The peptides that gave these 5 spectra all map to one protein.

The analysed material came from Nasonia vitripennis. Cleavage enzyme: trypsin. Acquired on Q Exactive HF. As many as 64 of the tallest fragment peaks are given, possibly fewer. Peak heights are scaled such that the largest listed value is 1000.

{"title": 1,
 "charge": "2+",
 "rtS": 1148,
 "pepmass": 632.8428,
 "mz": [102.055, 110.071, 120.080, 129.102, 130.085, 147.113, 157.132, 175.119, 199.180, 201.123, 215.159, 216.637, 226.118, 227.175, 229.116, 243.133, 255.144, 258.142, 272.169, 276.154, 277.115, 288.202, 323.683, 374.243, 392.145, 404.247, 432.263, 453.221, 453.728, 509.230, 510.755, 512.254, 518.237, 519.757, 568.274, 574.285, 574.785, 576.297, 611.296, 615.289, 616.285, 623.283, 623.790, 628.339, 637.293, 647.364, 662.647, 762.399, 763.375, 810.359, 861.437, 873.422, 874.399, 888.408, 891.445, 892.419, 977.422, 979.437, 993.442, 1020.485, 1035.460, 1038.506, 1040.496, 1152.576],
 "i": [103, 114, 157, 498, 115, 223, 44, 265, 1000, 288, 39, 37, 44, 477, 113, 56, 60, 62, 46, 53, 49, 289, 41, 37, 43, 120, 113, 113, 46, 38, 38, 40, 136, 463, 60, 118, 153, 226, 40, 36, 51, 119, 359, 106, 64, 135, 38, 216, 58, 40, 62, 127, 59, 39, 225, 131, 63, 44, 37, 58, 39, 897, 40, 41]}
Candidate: IIFEDKDKEK (99%)
Fragment assignments: 147.113 y1 | 276.154 y2 | 404.247 y3 | 647.364 y5 | 762.399 y6 | 891.445 y7 | 1038.506 y8 | 519.757 y8(2+) | 576.297 y9(2+) | 227.175 b2 | 374.243 b3 | 861.437 b7 | 129.102 y1-H2O | 130.085 y1-NH3 | 258.142 y2-H2O | 873.422 y7-H2O | 874.399 y7-NH3 | 1020.485 y8-H2O | 510.755 y8-H2O(2+) | 199.180 a2 | 277.115 int. FE | 392.145 int. FED | 102.055 imm. E | 120.080 imm. F

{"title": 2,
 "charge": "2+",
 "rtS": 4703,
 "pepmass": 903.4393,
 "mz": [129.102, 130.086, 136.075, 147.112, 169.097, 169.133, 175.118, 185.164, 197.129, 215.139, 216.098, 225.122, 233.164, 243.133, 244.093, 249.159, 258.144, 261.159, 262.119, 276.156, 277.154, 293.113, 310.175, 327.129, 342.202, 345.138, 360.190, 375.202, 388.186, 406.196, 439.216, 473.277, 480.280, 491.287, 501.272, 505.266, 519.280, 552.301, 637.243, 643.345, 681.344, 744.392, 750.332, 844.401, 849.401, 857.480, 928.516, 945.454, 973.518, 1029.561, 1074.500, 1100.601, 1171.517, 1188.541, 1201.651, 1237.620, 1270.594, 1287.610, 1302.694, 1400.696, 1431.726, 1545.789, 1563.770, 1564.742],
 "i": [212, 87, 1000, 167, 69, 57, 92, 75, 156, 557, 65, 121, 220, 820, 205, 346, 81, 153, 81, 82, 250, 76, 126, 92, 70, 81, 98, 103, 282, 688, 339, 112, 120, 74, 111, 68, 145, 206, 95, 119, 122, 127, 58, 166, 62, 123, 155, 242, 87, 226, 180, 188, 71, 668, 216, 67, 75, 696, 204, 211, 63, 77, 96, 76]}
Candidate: ELYIVNETYEIYEK (90%)
Fragment assignments: 147.112 y1 | 276.156 y2 | 439.216 y3 | 552.301 y4 | 681.344 y5 | 844.401 y6 | 945.454 y7 | 1074.500 y8 | 1188.541 y9 | 1287.610 y10 | 1400.696 y11 | 1563.770 y12 | 243.133 b2 | 406.196 b3 | 519.280 b4 | 129.102 y1-H2O | 130.086 y1-NH3 | 258.144 y2-H2O | 1171.517 y9-NH3 | 1270.594 y10-NH3 | 225.122 b2-H2O | 388.186 b3-H2O | 501.272 b4-H2O | 215.139 a2 | 491.287 a4 | 216.098 int. NE-CO | 244.093 int. NE | 249.159 int. LY-CO | 277.154 int. LY | 293.113 int. YE | 327.129 int. NET-H2O | 345.138 int. NET | 136.075 imm. Y
Probably mixed in: LFNETTATALTYGIYK (2+, m/z 903.47): 261.159 b2 | 310.175 y2 | 375.202 b3 | 480.280 y4 | 643.345 y5 | 744.392 y6 | 857.480 y7 | 928.516 y8 | 1029.561 y9 | 1100.601 y10 | 1201.651 y11 | 1302.694 y12 | 1431.726 y13

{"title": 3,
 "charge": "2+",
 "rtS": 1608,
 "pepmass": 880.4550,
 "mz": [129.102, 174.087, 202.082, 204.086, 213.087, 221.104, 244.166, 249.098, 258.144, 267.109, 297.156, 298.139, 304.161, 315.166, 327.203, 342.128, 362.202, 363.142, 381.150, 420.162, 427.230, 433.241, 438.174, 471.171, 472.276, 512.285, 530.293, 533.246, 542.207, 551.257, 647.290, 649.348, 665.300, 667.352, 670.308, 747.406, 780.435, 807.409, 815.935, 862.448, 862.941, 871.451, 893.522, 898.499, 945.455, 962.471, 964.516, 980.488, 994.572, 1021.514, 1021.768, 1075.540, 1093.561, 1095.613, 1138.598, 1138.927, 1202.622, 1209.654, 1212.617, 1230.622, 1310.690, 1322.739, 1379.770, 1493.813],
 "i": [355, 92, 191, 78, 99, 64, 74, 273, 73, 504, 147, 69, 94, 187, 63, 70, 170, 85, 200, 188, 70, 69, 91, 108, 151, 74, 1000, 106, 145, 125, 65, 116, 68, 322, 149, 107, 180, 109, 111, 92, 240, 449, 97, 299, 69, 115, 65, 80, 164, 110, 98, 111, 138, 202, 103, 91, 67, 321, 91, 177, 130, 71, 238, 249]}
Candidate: EHNGLNTTIIHPASQK (99%)
Fragment assignments: 362.202 y3 | 433.241 y4 | 530.293 y5 | 667.352 y6 | 780.435 y7 | 893.522 y8 | 994.572 y9 | 1095.613 y10 | 1209.654 y11 | 1322.739 y12 | 1379.770 y13 | 1493.813 y14 | 747.406 y14(2+) | 815.935 y15(2+) | 267.109 b2 | 381.150 b3 | 438.174 b4 | 551.257 b5 | 665.300 b6 | 980.488 b9 | 1093.561 b10 | 1230.622 b11 | 807.409 b15(2+) | 129.102 y1-H2O | 258.144 y2-NH3 | 512.285 y5-H2O | 649.348 y6-H2O | 249.098 b2-H2O | 363.142 b3-H2O | 420.162 b4-H2O | 533.246 b5-H2O | 647.290 b6-H2O | 962.471 b9-H2O | 1075.540 b10-H2O | 1212.617 b11-H2O | 1202.622 a11 | 871.451 parent-H2O(2+)

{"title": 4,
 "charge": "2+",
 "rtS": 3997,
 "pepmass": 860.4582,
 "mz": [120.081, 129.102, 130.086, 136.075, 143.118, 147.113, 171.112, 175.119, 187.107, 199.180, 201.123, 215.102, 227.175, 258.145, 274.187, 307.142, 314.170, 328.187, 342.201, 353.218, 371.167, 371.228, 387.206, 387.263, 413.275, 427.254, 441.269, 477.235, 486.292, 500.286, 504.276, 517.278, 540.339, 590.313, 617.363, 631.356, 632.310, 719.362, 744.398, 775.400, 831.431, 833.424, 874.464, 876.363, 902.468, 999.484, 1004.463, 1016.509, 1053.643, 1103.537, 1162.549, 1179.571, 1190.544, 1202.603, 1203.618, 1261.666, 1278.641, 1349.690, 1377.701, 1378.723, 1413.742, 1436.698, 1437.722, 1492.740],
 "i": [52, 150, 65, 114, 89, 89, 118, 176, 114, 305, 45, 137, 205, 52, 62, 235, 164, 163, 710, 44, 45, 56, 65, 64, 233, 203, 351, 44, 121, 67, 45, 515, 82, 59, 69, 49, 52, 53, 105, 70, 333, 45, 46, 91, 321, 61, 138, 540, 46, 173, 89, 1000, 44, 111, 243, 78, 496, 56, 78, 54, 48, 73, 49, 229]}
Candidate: AVLSFVVKEDDPLC[Carbamidomethyl]K (90%)
Fragment assignments: 147.113 y1 | 307.142 y2 | 517.278 y4 | 632.310 y5 | 876.363 y7 | 1004.463 y8 | 1103.537 y9 | 1202.603 y10 | 1349.690 y11 | 1436.698 y12 | 775.400 y13(2+) | 171.112 b2 | 371.228 b4 | 617.363 b6 | 1203.618 b11 | 1413.742 b13 | 129.102 y1-H2O | 130.086 y1-NH3 | 353.218 b4-H2O | 500.286 b5-H2O | 143.118 a2 | 120.081 imm. F

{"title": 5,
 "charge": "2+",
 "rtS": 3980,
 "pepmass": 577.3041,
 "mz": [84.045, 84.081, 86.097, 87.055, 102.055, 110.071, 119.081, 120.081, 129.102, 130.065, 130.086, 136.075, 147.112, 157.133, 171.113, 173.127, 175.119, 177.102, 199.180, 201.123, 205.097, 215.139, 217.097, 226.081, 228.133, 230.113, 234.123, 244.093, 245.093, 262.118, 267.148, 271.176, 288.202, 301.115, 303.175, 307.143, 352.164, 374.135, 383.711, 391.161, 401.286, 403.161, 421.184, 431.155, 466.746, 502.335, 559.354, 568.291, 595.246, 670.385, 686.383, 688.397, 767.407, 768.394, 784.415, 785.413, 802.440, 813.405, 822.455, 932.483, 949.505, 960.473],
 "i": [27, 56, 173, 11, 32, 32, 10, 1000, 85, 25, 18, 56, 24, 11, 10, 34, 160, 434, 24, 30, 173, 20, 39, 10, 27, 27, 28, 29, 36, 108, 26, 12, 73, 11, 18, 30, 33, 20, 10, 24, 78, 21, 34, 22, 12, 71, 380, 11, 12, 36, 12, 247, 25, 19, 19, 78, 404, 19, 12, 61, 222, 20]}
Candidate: GFFNEGTIIR (99%)
Fragment assignments: 175.119 y1 | 288.202 y2 | 401.286 y3 | 502.335 y4 | 559.354 y5 | 688.397 y6 | 802.440 y7 | 949.505 y8 | 205.097 b2 | 352.164 b3 | 595.246 b5 | 271.176 y2-NH3 | 670.385 y6-H2O | 785.413 y7-NH3 | 932.483 y8-NH3 | 466.746 y8-NH3(2+) | 177.102 a2 | 568.291 parent-H2O(2+) | 215.139 int. TI | 226.081 int. NE-H2O | 234.123 int. FN-CO | 244.093 int. NE | 262.118 int. FN | 301.115 int. NEG | 391.161 int. FNE | 84.045 imm. E-H2O | 86.097 imm. L/I | 87.055 imm. N | 102.055 imm. E | 120.081 imm. F

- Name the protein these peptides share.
  m7GpppX diphosphatase (100121865, A0A7M7GFC5).

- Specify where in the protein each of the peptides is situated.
  GFFNEGTIIR (98-107), EHNGLNTTIIHPASQK (125-140), ELYIVNETYEIYEK (149-162), IIFEDKDKEK (191-200), AVLSFVVKEDDPLCK (315-329).

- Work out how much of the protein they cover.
  19% of the protein: 65 of 346 residues.